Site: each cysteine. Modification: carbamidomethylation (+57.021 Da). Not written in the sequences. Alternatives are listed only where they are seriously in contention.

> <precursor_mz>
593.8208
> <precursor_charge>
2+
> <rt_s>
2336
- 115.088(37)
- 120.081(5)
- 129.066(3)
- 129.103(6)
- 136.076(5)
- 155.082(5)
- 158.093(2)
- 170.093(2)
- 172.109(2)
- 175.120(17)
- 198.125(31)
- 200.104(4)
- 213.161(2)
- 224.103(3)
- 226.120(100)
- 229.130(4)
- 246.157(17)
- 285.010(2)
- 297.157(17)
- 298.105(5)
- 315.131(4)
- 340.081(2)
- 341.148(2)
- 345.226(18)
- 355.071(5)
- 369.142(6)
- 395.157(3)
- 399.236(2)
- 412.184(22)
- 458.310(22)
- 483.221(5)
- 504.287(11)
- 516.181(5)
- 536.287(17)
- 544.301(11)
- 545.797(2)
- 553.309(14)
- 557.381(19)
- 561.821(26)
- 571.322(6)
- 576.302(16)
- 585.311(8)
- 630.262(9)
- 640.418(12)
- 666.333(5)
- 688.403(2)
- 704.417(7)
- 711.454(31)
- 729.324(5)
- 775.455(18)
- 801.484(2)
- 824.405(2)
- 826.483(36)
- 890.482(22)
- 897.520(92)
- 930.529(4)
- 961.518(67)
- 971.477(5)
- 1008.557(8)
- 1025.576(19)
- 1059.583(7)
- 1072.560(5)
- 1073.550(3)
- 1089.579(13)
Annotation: [(175.120, "y_1 +R"), (246.157, "y_2 +A"), (345.226, "y_3 +V"), (458.310, "y_4 +L"), (557.381, "y_5 +V"), (704.417, "y_6 +M[+15.9949]"), (775.455, "y_7 +A"), (890.482, "y_8 +D"), (961.518, "y_9 +A"), (1089.579, "y_10 +Q"), (226.120, "b_2 +PQ"), (297.157, "b_3 +A"), (412.184, "b_4 +D"), (483.221, "b_5 +A"), (630.262, "b_6 +M[+15.9949]"), (729.324, "b_7 +V"), (158.093, "y_1-NH3"), (229.130, "y_2-NH3"), (640.418, "y_6-CH4SO"), (711.454, "y_7-CH4SO"), (826.483, "y_8-CH4SO"), (897.520, "y_9-CH4SO"), (1025.576, "y_10-CH4SO"), (1072.560, "y_10-NH3"), (536.287, "y_10-H2O^2"), (395.157, "b_4-NH3"), (824.405, "b_8-H2O"), (198.125, "a_2"), (561.821, "precursor-CH4SO^2"), (585.311, "precursor-NH3^2"), (172.109, "QA-CO internal"), (200.104, "QA internal"), (213.161, "VL internal"), (315.131, "QAD internal")]
First choice: PQADAM[+15.9949]VLVAR (0.99)
PTMs: oxidation on M6
Elemental formula: C50H87N15O16S
Error: +8.0 ppm
Backbone bonds with an ion: 10 of 10
Organism: Homo sapiens
Observed mass: 1185.627 Da

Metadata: The analysed material came from Homo sapiens. The fragmentation method was HCD.